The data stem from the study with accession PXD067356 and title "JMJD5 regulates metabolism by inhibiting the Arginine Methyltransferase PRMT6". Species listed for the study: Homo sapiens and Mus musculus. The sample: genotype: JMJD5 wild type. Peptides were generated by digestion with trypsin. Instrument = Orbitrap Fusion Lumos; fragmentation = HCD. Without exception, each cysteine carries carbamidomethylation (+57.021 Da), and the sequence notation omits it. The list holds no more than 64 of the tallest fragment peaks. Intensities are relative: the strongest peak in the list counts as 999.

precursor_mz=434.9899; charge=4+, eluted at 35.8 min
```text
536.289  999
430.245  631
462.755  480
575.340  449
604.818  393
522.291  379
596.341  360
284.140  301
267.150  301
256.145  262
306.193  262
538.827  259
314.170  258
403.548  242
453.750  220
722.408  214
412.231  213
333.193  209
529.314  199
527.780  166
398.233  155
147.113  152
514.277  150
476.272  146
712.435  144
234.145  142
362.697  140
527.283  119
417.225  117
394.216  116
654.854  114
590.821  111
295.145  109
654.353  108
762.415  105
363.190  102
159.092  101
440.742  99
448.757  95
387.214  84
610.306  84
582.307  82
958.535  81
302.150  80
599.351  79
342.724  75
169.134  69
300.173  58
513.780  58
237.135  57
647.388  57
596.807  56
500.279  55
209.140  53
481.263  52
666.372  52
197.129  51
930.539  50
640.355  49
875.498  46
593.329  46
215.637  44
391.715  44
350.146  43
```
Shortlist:
- [Carbamyl]-RRAAEPVTFHVPWK (prob. 50%)
- something else (prob. 50%)
Peak annotations:
y1	147.113
y2	333.193
y3	430.245
y4	529.314
y5	666.372
b5^2	314.170
b6^2	362.697
b7^2	412.231
b8^2	462.755
b9^2	536.289
b10^2	604.818
b10^3	403.548
b11^2	654.353
b4-NH3	481.263
b5-NH3	610.306
b8-H2O^2	453.750
b9-H2O^2	527.283
b9-NH3^2	527.780
int. PV-CO	169.134
int. PV	197.129
int. HV-CO	209.140
int. HV	237.135
int. PW-CO	256.145
int. PW	284.140
int. PVTFH	582.307
W immonium	159.092
b11^2 M+1	654.854